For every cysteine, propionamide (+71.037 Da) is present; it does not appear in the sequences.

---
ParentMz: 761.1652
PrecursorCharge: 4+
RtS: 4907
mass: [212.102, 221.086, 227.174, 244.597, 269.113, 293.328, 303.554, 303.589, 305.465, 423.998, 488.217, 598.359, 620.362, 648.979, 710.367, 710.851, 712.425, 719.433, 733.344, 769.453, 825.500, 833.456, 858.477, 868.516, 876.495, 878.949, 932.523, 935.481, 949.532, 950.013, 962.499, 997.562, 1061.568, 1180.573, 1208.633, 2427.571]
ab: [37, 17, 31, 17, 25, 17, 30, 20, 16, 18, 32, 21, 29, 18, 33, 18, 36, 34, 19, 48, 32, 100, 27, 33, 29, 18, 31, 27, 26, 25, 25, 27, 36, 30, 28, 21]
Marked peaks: b2 (227.174), int PNFE (488.217), y12++ (710.367), y7-CH4SO (769.453), b8 (825.500), y7 (833.456), y8 (932.523), y9-CH4SO (997.562), y9 (1061.568), y10 (1208.633)
Assignment: LLGVETLVVTNAAGGLNPNFEVGDIM[+15.9949]LIR - probable, 90%
Elemental formula: C135H225N35O42S | Mass error: +1.6 ppm | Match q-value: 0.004 | Precursor neutral mass: 3040.632 Da | Stretches of unproven order: G3-V8, V9-N17, P18-N19, G23-R29

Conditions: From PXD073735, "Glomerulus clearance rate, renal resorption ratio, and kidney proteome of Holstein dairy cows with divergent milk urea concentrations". This sample is of Bos taurus origin. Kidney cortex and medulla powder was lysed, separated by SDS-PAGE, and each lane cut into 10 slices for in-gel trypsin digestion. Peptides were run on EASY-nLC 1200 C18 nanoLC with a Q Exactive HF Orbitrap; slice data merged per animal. Conditions of this sample: strain: German Holstein; material: kidney cortex and medulla; medium: total mixed ration, 15% crude protein. The enzyme used for digestion was trypsin. The mass spectrometer used for acquisition was Q Exactive HF.